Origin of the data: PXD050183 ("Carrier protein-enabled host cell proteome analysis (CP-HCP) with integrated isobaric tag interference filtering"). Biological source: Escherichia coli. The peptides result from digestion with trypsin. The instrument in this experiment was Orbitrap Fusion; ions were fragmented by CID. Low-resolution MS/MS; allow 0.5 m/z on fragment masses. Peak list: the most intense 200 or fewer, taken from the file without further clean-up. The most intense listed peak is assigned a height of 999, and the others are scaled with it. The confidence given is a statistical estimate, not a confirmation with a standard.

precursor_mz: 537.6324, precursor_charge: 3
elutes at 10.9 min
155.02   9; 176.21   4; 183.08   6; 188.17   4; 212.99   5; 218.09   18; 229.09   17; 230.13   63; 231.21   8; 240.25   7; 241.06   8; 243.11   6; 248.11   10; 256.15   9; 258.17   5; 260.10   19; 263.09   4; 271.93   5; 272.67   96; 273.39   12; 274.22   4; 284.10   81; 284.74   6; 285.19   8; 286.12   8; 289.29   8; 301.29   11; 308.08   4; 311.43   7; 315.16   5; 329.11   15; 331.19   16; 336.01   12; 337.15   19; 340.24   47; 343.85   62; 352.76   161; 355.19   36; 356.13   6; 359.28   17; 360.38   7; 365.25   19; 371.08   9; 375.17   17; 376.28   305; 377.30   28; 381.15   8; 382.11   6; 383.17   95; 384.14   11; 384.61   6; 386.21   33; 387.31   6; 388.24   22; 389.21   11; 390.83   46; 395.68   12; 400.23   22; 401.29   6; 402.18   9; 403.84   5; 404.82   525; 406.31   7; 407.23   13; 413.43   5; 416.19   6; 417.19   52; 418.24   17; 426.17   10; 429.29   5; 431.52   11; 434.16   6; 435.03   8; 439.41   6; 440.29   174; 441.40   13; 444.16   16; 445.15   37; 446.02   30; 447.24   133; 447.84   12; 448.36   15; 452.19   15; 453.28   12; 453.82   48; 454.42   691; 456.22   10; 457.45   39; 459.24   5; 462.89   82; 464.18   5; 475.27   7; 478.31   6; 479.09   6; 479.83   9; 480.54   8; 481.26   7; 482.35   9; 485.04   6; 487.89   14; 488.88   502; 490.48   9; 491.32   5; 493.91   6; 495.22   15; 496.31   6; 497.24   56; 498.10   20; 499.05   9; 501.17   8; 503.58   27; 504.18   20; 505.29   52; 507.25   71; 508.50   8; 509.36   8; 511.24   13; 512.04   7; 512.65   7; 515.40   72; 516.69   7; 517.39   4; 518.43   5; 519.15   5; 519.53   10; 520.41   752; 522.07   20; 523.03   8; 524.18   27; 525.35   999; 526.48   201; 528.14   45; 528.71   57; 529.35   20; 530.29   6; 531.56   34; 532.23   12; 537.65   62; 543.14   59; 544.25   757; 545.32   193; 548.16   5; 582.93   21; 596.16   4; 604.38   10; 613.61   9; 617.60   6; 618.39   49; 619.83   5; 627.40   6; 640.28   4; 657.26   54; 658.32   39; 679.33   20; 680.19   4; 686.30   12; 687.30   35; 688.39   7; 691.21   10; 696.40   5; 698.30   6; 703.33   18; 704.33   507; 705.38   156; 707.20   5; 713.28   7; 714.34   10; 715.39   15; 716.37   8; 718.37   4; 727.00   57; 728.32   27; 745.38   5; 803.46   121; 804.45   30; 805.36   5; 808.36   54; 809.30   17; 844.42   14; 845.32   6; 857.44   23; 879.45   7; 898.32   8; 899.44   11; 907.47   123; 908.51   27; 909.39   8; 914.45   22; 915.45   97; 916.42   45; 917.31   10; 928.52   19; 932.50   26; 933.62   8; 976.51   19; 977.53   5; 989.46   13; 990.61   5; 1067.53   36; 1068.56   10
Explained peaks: 376.28: y1, 447.24: y2, 272.67: y3 2+, 704.33: y4, 352.76: y4 2+, 803.46: y5, 932.50: y6, 388.24: b2, 525.35: b3, 340.24: b5 2+, 808.36: b6, 404.82: b6 2+, 907.47: b7, 454.42: b7 2+, 1067.53: b8, 582.93: b9 2+, 618.39: b10 2+, 915.45: y6-NH3, 507.25: b3-H2O, 497.24: a3, 544.25: y3 or y8 2+, 377.30: y1 13C, 526.48: b3 13C, 705.38: y4 13C, 804.45: y5 13C, 809.30: b6 13C, 908.51: b7 13C, 916.42: y6-NH3 13C, 933.62: y6 13C, 1068.56: b8 13C
First choice: [TMT6plex]-ASHPGEVC[Carbamidomethyl]PAK[TMT6plex] (prob. 99%)
Theoretical neutral mass: 1609.8652 Da; Precursor mass error: +6.3 ppm; Explained intensity: 56%; Backbone bonds with an ion: 8 of 10; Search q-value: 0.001; Residues the ladder does not order: A1-S2, P4-G5